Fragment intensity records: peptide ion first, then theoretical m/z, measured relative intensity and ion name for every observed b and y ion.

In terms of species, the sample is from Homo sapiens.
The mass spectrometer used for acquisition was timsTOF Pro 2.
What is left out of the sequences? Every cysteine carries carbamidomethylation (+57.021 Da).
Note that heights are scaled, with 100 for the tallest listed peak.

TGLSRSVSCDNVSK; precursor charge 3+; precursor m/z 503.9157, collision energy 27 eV
234.14: 40 = y2
515.29: 6 = b5
562.28: 31 = y5
576.28: 52 = y10++
589.27: 49 = b11++
602.33: 62 = b6
619.79: 92 = y11++
638.80: 82 = b12++
676.34: 100 = y12++
682.32: 52 = b13++
701.39: 44 = b7
704.85: 98 = y13++
722.31: 38 = y6
788.43: 61 = b8
809.35: 61 = y7
995.45: 33 = y9
1177.53: 34 = b11

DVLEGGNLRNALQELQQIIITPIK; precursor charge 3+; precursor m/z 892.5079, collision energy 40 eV
328.19: 79 = b3
357.25: 100 = y3
457.23: 40 = b4
458.30: 43 = y4
514.25: 32 = b5
570.29: 36 = b11++
571.38: 35 = y5
583.88: 36 = y10++
684.47: 40 = y6
685.32: 30 = b7
690.87: 66 = b13++
712.43: 7 = y12++
755.39: 43 = b14++
797.55: 30 = y7
798.40: 14 = b8
811.93: 57 = b15++
875.96: 37 = b16++
925.61: 41 = y8
939.99: 69 = b17++
954.50: 43 = b9
996.53: 32 = b18++
1053.07: 30 = b19++
1053.13: 30 = y18++
1053.67: 35 = y9
1068.54: 12 = b10
1081.64: 37 = y19++
1109.61: 51 = b20++
1110.15: 38 = y20++
1139.58: 4 = b11
1166.75: 32 = y10
1174.67: 37 = y21++
1231.21: 30 = y22++
1252.66: 12 = b12
1295.79: 22 = y11
1380.72: 9 = b13
1423.85: 4 = y12
1509.77: 18 = b14
1622.85: 30 = b15

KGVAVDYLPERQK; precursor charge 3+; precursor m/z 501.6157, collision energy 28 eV
329.19: 10 = y5++
356.23: 13 = b4
423.74: 11 = b8++
431.27: 12 = y3
455.30: 8 = b5
467.26: 11 = y7++
560.32: 7 = y4
570.32: 47 = b6
574.31: 15 = y9++
609.83: 15 = y10++
614.84: 6 = b11++
657.37: 100 = y5
659.36: 25 = y11++
687.87: 8 = y12++
733.39: 52 = b7
770.45: 9 = y6
846.47: 3 = b8
933.52: 15 = y7
1048.54: 6 = y8
1218.65: 9 = y10

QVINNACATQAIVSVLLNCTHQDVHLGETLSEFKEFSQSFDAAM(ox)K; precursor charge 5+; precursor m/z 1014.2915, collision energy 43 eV
294.15: 53 = y2
436.22: 95 = y4
455.26: 47 = b4
569.30: 51 = b5
640.34: 67 = b6
698.32: 59 = y6
785.35: 24 = y7
972.46: 56 = b9
991.46: 73 = y17++
1000.44: 62 = y9
1084.50: 65 = y19++
1100.52: 81 = b10
1147.51: 38 = y10
1171.55: 70 = b11
1276.12: 100 = b23++
1325.66: 34 = b24++

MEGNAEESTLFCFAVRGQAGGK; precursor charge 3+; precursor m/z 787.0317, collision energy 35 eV
261.09: 58 = b2
318.11: 70 = b3
432.15: 49 = b4
503.19: 60 = b5
575.79: 57 = y11++
632.23: 49 = b6
649.33: 43 = y12++
673.37: 58 = y7
705.87: 88 = y13++
756.39: 30 = y14++
761.28: 37 = b7
772.44: 35 = y8
799.91: 40 = y15++
843.48: 35 = y9
864.43: 91 = y16++
928.95: 100 = y17++
964.47: 40 = y18++
990.55: 18 = y10
1021.49: 60 = y19++
1050.00: 67 = y20++
1062.44: 18 = b10
1114.52: 56 = y21++
1150.58: 17 = y11

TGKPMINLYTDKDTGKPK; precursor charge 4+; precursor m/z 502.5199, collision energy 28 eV
244.17: 34 = y2
265.67: 41 = y5++
287.17: 48 = b3
371.70: 51 = b7++
372.26: 20 = y3
429.28: 49 = y4
444.74: 36 = y8++
495.27: 90 = y9++
515.26: 30 = b5
530.33: 45 = y5
576.80: 100 = y10++
617.81: 34 = b11++
628.35: 57 = b6
633.34: 28 = y11++
645.36: 57 = y6
681.86: 51 = b12++
690.36: 100 = y12++
742.39: 46 = b7
746.90: 30 = y13++
773.45: 82 = y7
812.42: 39 = y14++
818.41: 32 = b15++
855.48: 19 = b8
860.95: 39 = y15++
888.48: 30 = y8
989.53: 28 = y9
1018.54: 13 = b9
1152.59: 33 = y10
1265.67: 38 = y11

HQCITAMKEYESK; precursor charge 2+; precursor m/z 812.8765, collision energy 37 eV
539.24: 53 = b4
640.29: 65 = b5
914.43: 63 = y7
985.47: 24 = y8
1086.51: 100 = y9
1099.50: 47 = b9
1199.60: 43 = y10
1359.63: 42 = y11

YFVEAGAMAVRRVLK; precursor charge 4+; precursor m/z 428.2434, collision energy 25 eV
311.14: 43 = b2
522.33: 74 = y9++
550.84: 100 = y10++
586.36: 51 = y11++
650.88: 29 = y12++
700.41: 59 = y13++

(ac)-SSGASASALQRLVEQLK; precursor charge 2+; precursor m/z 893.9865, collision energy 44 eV
260.20: 81 = y2
345.14: 50 = b4
388.26: 70 = y3
432.17: 88 = b5
503.21: 55 = b6
517.30: 87 = y4
590.24: 47 = b7
616.37: 56 = y5
661.28: 65 = b8
1058.52: 100 = b11
1126.69: 71 = y9
1171.61: 58 = b12
1270.68: 75 = b13
1399.72: 55 = b14
1442.83: 79 = y13
1527.78: 53 = b15

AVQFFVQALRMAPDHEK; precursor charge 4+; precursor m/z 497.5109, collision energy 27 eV
413.21: 38 = y3
446.24: 58 = b4
492.24: 99 = y8++
548.78: 29 = y9++
584.30: 13 = y10++
646.35: 6 = b11++
648.33: 100 = y11++
697.86: 81 = y12++
771.40: 36 = y13++
827.37: 92 = y7